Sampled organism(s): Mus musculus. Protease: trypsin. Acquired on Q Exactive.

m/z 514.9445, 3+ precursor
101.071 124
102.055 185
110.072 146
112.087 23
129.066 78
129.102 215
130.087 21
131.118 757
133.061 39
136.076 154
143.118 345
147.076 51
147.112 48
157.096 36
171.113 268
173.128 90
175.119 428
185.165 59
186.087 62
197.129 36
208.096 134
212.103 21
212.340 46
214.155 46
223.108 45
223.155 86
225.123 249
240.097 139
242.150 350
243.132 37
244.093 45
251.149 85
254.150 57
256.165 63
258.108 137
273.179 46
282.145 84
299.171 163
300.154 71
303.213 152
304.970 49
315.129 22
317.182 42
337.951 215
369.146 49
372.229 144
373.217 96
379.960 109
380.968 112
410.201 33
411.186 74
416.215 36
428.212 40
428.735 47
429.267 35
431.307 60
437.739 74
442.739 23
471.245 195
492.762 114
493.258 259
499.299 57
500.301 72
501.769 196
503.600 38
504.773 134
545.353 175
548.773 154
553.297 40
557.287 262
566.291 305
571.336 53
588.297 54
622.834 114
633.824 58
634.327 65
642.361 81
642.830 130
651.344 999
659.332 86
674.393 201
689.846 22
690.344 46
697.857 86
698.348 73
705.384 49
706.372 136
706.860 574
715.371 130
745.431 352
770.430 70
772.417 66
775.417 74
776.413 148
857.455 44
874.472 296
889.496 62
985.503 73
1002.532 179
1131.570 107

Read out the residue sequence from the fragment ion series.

With m/z 514.9445 and charge 3+, the precursor has a neutral mass of 1541.812 Da.

y ladder as read from the C-terminus, with water plus a proton (19.018) as the base:
y1 175.119: +156.101 = R
y2 303.213: +128.094 = K
y3 431.307: +128.094 = K
y4 545.353: +114.046 = N
y5 674.393: +129.040 = E
y6 745.431: +71.038 = A
y7 874.472: +129.041 = E
y8 1002.532: +128.060 = Q
y9 1131.570: +129.038 = E
The whole peptide (MH+) lies 411.25 above the last y ion, matching a gap (residues unknown)

Here is the b series, read from the N-terminus and starting from a proton (1.007):
b2 242.150: +241.143 = a gap that may be L/I + Q (this step gives no order)
b3 299.171: +57.021 = G

Between the cleavages of b 299.171 and y 1131.570, by the precursor mass: 113.09 = L/I

Combined: <241.143>GLEQEAENKKR. These steps give only the mass of each gap. I and L are not distinguished.

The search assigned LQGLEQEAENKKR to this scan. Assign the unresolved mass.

Gap 241.143 -> LQ (241.143)
Whole peptide: calculated 1541.816 Da, measured 1541.812.

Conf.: 0.99
What each peak is: 101.071 (Q immonium); 102.055 (E immonium); 112.087 (R-NH3 immonium); 143.118 (internal GL-CO); 171.113 (internal GL); 175.119 (y1); 186.087 (internal QG); 214.155 (a2); 225.123 (b2-NH3); 240.097 (internal EQ-H2O); 242.150 (b2); 243.132 (internal LE); 244.093 (internal EN); 258.108 (internal EQ); 273.179 (y4 2+); 282.145 (b3-NH3); 299.171 (b3); 300.154 (internal GLE); 303.213 (y2); 315.129 (internal AEN); 373.217 (y6 2+); 428.212 (internal QGLE); 428.735 (y7-H2O 2+); 431.307 (y3); 437.739 (y7 2+); 492.762 (y8-H2O 2+); 493.258 (y8-NH3 2+); 501.769 (y8 2+); 545.353 (y4); 557.287 (y9-H2O 2+); 566.291 (y9 2+); 622.834 (y10 2+); 642.830 (y11-NH3 2+); 651.344 (y11 2+); 674.393 (y5); 706.372 (y12-H2O 2+); 706.860 (y12-NH3 2+); 715.371 (y12 2+); 745.431 (y6); 874.472 (y7); 985.503 (y8-NH3); 1002.532 (y8); 1131.570 (y9)